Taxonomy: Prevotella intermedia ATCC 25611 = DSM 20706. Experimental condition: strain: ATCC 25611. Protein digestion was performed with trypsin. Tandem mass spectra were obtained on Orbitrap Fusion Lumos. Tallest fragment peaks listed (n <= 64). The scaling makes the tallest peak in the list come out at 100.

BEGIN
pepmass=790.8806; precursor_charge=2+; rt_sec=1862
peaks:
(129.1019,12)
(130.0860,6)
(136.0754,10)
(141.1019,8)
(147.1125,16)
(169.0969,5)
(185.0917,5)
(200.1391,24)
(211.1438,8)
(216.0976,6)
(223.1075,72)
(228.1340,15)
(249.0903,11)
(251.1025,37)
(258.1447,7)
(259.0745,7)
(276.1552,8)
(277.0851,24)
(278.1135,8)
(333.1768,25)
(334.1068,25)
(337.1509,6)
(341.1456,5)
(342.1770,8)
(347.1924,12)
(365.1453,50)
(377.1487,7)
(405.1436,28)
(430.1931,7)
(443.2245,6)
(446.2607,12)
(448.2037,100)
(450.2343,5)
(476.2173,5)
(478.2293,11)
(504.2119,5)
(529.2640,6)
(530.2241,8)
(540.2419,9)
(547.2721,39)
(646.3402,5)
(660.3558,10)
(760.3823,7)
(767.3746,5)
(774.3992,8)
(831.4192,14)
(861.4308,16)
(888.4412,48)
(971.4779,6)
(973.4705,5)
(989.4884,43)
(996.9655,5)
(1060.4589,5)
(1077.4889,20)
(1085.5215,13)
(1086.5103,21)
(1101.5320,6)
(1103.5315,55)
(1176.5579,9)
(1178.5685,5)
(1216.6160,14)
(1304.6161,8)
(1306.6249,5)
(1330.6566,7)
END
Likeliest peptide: SYNLNTGGNIVS[Formyl]GEK
Certainty: 90%
Close rivals: none in contention
Molecular formula: C66H105N19O26; Precursor mass error: -0.7 ppm; Bonds covered: 13 of 14; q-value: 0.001; Order taken from the database: S1-Y2
Assignments: 448.20 y4; 223.11 a2; 1103.53 y11; 365.15 b3; 888.44 y9; 989.49 y10; 547.27 y5; 251.10 b2; 333.18 y3; 200.14 int(NL-CO); 1086.51 y11-NH3; 147.11 y1; 228.13 int(NL); 1216.62 y12; 831.42 y8; 1085.52 y11-H2O; 129.10 y1-H2O; 478.23 b4; 660.36 y6; 136.08 imm. Y; 278.11 int(YN); 276.16 y2; 342.18 int(NLN); 774.40 y7; 430.19 y4-H2O; 1330.66 y13; 258.14 y2-H2O; 337.15 a3; 971.48 y10-H2O; 216.10 int(NT); 130.09 y1-NH3; 443.22 int(NLNT); 529.26 y5-H2O; 450.23 a4